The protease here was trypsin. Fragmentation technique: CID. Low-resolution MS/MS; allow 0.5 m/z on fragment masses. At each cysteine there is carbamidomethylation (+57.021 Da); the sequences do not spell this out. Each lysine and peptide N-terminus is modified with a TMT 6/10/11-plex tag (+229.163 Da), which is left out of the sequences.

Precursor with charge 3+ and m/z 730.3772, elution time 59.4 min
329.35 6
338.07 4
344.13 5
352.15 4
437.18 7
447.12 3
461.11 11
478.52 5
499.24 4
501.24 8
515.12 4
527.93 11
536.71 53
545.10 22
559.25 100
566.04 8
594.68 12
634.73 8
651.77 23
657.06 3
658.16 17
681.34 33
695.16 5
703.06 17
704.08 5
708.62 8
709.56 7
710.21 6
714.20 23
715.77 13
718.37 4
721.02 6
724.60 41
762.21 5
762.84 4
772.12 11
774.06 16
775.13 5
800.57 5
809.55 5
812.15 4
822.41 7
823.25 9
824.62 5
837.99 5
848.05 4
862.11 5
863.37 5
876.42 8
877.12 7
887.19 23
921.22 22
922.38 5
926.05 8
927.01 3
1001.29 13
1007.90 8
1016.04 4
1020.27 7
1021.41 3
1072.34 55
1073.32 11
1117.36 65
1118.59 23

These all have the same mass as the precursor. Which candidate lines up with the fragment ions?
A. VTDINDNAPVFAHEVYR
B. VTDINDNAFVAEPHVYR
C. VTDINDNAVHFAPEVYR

Answer: A
b and y ions matched in the spectrum: 26 for A, 19 for B and 20 for C.

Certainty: 0.99
Fragment assignments: 338.07 y_2, 437.18 y_3, 461.11 y_7++, 536.71 b_8++, 545.10 b_3, 559.25 y_9++, 566.04 y_4, 594.68 y_10++, 634.73 b_10++, 651.77 y_11++, 658.16 b_4, 703.06 y_5, 704.08 y_5 iso1, 708.62 b_11++, 772.12 b_5, 774.06 y_6, 775.13 y_6 iso1, 812.15 b_13++, 823.25 y_14++, 887.19 b_6, 921.22 y_7, 922.38 y_7 iso1, 1001.29 b_7, 1007.90 b_16++, 1020.27 y_8, 1021.41 y_8 iso1, 1072.34 b_8, 1073.32 b_8 iso1, 1117.36 y_9